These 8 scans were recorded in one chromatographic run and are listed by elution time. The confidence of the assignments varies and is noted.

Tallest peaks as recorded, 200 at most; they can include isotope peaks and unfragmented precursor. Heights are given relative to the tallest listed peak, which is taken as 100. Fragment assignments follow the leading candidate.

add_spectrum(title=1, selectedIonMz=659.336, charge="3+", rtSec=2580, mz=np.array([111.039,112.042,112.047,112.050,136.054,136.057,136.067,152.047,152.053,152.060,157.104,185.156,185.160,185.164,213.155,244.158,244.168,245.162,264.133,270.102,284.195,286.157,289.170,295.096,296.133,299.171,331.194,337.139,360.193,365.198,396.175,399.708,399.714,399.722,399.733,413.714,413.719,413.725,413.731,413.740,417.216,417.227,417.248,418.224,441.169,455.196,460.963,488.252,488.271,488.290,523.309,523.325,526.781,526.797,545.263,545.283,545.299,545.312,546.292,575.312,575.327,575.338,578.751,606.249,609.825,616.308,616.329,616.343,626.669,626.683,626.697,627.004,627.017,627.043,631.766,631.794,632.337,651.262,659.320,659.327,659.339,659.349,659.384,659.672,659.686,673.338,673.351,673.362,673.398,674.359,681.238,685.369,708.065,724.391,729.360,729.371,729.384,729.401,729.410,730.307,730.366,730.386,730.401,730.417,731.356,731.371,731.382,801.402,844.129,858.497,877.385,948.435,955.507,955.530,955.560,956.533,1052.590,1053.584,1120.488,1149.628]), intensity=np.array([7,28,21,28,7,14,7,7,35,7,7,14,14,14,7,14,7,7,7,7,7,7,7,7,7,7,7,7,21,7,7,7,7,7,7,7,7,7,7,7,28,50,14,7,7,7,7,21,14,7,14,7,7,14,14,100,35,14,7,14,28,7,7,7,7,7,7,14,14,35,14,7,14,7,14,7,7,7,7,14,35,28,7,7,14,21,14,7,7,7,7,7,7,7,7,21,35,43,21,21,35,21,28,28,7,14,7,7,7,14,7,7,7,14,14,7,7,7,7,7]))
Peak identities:
  659.339 prec+++
  729.384 b7-H3PO4+
  730.417 y8+
  523.309 b5+
  526.797 y12++
  575.312 y13++
  626.669 prec-H3PO4+++
  955.530 y11+
  244.168 y2+
  331.194 y3+
  365.198 b7-H3PO4++
  413.719 b8-H3PO4++
  609.825 y14-H3PO4++
  627.004 prec-H3PO4+++ isotope
  659.672 prec+++ isotope
  673.398 y7+
  956.533 y11+ isotope
  1052.590 y12+
  1053.584 y12+ isotope
  1149.628 y13+
Suggested sequence: RPTPAHS(ph)PPPGAGGLATSPK - fairly confident

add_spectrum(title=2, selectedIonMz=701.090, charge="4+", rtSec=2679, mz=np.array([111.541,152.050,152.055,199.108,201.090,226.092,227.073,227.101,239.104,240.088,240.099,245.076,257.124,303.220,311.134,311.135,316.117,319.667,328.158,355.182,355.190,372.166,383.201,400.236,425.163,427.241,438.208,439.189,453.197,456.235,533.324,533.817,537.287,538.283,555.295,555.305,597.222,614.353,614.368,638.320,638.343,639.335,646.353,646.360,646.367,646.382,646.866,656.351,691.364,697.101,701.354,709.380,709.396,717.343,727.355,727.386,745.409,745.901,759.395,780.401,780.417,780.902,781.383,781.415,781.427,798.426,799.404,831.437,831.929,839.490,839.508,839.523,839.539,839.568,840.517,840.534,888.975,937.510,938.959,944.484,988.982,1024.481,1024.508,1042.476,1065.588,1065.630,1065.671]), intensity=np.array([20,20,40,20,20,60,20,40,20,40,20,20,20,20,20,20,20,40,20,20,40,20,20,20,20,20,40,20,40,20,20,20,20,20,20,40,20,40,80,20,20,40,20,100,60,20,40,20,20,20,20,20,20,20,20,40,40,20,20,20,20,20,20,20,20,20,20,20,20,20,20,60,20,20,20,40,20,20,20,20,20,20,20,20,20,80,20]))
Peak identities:
  614.368 y5+
  438.208 b4-H2O+
  453.197 int(EPEP)
  727.386 b7+
  240.099 b2-NH3+
  257.124 b2+
  303.220 y2+
  311.135 b3-NH3+
  328.158 b3+
  400.236 y3-H2O+
  439.189 b4-NH3+
  537.287 b5-H2O+
  555.295 b5+
  638.320 b6-H2O+
  646.353 y11++
  780.401 b8-H2O+
  781.383 b8-NH3+
  798.426 b8+
  831.437 y15-H3PO4++
  839.508 y7+
  988.982 y18-H3PO4++
  1024.481 b10-H2O+
  1024.508 y19-H3PO4++
  1042.476 b10+
  1065.588 y9+
Suggested sequence: QQAQVTAAEDTAS(ph)EPEPEPKPVDRK - tentative; alternatively QQAQVTAAEDT(ph)ASEPEPEPKPVDRK - tentative
The site of the modification is ambiguous.

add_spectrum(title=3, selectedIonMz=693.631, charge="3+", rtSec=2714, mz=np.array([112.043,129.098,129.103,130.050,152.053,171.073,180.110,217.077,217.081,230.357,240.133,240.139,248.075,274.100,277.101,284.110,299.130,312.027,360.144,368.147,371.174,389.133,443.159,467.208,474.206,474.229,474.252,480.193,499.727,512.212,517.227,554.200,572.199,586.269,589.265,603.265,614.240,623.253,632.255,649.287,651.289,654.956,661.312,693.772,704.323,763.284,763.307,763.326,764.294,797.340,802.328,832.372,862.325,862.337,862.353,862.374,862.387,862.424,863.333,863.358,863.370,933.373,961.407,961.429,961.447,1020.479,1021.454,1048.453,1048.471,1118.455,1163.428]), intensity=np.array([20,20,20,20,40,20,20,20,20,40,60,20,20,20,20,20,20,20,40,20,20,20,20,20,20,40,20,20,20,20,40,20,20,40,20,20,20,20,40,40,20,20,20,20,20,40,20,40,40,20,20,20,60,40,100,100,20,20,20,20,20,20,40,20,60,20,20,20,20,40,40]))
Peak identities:
  862.353 b8+
  474.229 y4-H3PO4+
  517.227 b5+
  632.255 b6+
  763.284 b7+
  130.050 y1-H2O+
  217.081 y2-H3PO4+
  274.100 b3+
  389.133 b4+
  443.159 y3+
  467.208 y8-H3PO4++
  572.199 y4+
  603.265 y5-H3PO4+
  614.240 b6-H2O+
  704.323 y6-H3PO4+
  832.372 y7-H3PO4+
  961.429 b9+
  1048.453 b10+
Suggested sequence: DSADKDMVVSTQTEEKS(ph)E - fairly confident

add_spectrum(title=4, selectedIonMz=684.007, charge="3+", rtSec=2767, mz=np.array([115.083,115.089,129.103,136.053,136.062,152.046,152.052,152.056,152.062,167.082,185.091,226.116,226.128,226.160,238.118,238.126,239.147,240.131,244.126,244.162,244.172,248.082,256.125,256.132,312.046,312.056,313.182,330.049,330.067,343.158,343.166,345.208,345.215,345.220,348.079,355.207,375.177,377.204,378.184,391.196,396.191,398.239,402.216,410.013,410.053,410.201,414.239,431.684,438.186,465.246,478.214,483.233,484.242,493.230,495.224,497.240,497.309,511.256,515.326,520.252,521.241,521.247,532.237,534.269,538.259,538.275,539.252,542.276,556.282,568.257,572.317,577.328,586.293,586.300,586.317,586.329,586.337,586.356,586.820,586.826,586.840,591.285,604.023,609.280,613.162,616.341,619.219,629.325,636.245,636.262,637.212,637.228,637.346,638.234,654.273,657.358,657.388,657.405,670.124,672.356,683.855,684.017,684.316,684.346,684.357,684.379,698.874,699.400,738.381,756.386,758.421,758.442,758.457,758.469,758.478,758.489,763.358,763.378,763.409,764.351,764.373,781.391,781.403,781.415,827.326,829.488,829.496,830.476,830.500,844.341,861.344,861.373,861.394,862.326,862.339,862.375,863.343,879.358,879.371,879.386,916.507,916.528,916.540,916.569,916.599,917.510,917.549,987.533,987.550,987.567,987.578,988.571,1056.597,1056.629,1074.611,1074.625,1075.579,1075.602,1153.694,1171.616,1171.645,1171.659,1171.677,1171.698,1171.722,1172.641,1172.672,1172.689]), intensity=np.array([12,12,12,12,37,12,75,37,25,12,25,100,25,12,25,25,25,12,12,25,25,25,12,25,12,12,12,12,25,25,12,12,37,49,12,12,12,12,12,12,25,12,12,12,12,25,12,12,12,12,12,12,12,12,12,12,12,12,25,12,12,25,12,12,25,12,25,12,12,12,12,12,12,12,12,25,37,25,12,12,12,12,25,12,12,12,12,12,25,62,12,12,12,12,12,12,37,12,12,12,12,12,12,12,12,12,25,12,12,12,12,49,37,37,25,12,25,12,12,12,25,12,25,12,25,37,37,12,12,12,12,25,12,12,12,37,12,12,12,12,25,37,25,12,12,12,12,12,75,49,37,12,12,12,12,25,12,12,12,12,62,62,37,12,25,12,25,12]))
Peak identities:
  987.550 y11+
  1171.645 y13+
  758.442 y8+
  345.215 y3+
  657.388 y7+
  829.488 y9+
  238.118 int(PSA-H2O)
  239.147 b2-H2O+
  244.162 y2+
  256.132 int(PSA)
  410.201 int(PQPS)
  515.326 y5+
  586.329 y13++
  586.356 y6+
  636.245 b5-H2O+
  698.874 y15++
  916.507 y10+
  129.103 y1-H2O+
  240.131 b2-NH3+
  391.196 b7-H3PO4++
  398.239 y4-H2O+
  483.233 b9-H3PO4++
  497.309 y5-H2O+
  532.237 b9++
  556.282 b5-H3PO4+
  637.228 b5-NH3+
  763.409 y16++
  781.391 b7-H3PO4+
  861.344 b7-H2O+
  862.339 b7-NH3+
  863.343 b7-NH3+ isotope
  879.358 b7+
Suggested sequence: QKS(ph)TEPQPSASATAAVATPK - leaning; alternatively QKST(ph)EPQPSASATAAVATPK - doubtful
The site of the modification is ambiguous.

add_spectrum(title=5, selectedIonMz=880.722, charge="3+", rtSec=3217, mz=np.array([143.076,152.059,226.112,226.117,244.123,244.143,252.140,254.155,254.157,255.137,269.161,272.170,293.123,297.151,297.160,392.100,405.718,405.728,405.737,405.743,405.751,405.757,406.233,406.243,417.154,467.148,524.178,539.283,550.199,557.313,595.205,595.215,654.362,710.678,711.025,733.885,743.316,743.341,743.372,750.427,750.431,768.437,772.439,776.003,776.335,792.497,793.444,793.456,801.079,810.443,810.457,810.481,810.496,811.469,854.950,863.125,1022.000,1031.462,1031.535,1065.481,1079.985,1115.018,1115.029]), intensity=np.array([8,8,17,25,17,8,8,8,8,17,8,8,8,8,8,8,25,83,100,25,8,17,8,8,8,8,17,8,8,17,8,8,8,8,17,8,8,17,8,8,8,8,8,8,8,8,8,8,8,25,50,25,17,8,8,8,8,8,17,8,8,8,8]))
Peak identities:
  405.737 y7++
  810.457 y7+
  226.117 b3-H3PO4+
  557.313 y5+
  272.170 y2+
  297.160 b4-H3PO4+
  539.283 y5-H2O+
  733.885 y13++
  793.444 y7-NH3+
  854.950 y16++
  1031.462 y19++
  1115.018 y21-NH3++
Suggested sequence: AAT(ph)APSGS(ph)ENGAVAIEEDPRPTSPR - tentative; alternatively AATAPS(ph)GS(ph)ENGAVAIEEDPRPTSPR - doubtful; alternatively AAT(ph)APS(ph)GSENGAVAIEEDPRPTSPR - doubtful
The site of the modification is ambiguous.

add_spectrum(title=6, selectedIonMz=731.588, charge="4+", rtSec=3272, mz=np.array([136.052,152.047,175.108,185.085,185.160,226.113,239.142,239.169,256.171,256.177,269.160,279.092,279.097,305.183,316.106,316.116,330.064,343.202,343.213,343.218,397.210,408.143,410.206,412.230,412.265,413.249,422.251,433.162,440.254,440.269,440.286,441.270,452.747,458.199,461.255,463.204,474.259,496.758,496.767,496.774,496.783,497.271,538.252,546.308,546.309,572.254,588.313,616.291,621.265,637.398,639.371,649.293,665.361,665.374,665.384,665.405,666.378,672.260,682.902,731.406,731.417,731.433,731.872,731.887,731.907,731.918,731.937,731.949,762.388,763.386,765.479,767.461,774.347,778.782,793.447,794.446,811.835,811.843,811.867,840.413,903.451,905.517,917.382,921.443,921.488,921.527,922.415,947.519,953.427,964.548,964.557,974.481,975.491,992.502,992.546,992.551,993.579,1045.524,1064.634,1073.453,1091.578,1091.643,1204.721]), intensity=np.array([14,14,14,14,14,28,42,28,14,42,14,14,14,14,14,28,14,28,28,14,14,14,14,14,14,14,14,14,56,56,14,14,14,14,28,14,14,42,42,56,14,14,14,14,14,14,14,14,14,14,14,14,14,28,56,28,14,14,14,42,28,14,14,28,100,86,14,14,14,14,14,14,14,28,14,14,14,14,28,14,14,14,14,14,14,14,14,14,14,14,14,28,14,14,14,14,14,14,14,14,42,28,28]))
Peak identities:
  440.269 b4+
  256.177 b2+
  496.767 b9++
  1091.578 b10+
  316.116 int(DEA)
  343.213 y3+
  461.255 b8++
  665.374 b6+
  778.782 y15++
  269.160 b5++
  408.143 int(YDE)
  410.206 int(PSPQ)
  412.230 y4-H3PO4+
  412.265 a4+
  422.251 b4-H2O+
  441.270 b4+ isotope
  497.271 b9++ isotope
  546.308 b10++
  666.378 b6+ isotope
  793.447 b7+
  794.446 b7+ isotope
  917.382 y18-H3PO4++
  921.488 b8+
  992.546 b9+
Suggested sequence: VRPSPQQQAVLYDEAAAGGS(ph)HGNS(ph)PAR - leaning; alternatively VRPSPQQQAVLY(ph)DEAAAGGSHGNS(ph)PAR - doubtful
The site of the modification is ambiguous.

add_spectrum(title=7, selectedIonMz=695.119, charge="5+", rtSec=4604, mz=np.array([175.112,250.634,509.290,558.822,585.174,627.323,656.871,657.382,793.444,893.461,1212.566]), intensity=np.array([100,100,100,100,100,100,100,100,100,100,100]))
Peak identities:
  509.290 y10++
  558.822 y11++
  656.871 y13++
Suggested sequence: VPM(ox)S(ph)PVGSDDEVPS(ph)DAEGDVPVVGIRPSGGAFR - doubtful; alternatively VPM(ox)S(ph)PVGS(ph)DDEVPSDAEGDVPVVGIRPSGGAFR - doubtful; alternatively VPM(ox)SPVGS(ph)DDEVPS(ph)DAEGDVPVVGIRPSGGAFR - doubtful
The site of the modification is ambiguous.

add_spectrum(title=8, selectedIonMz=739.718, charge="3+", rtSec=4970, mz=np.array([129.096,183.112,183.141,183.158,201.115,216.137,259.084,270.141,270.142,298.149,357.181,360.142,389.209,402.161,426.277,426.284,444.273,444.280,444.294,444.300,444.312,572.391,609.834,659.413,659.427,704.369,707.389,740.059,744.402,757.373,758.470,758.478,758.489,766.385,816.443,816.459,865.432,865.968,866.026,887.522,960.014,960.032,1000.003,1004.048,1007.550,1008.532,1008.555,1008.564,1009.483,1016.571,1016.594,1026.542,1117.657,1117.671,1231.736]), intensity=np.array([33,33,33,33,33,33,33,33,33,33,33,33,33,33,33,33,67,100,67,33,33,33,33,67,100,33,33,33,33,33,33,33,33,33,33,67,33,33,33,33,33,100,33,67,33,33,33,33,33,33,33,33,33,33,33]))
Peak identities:
  444.280 y4+
  444.273 y8++
  659.413 y6+
  183.112 b2-H2O+
  216.137 y2-H2O+
  270.142 b3-H2O+
  360.142 int(TEE)
  389.209 b4+
  426.277 y4-H2O+
  572.391 y5+
  704.369 b7-H3PO4+
  758.478 y7+
  816.443 y15-H3PO4++
  865.432 y15++
  865.968 y16-H3PO4++
  887.522 y8+
  960.014 y18-H3PO4++
  1000.003 y18-H2O++
  1016.571 y9+
Suggested sequence: ISSTVS(ph)FGQLTEEVSKPLSK - tentative; alternatively ISSTVSFGQLT(ph)EEVSKPLSK - doubtful
The site of the modification is ambiguous.

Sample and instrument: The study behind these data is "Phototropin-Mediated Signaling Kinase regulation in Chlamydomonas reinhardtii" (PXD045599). The sample is from Chlamydomonas reinhardtii. The peptides result from digestion with trypsin. Source instrument: TripleTOF 5600.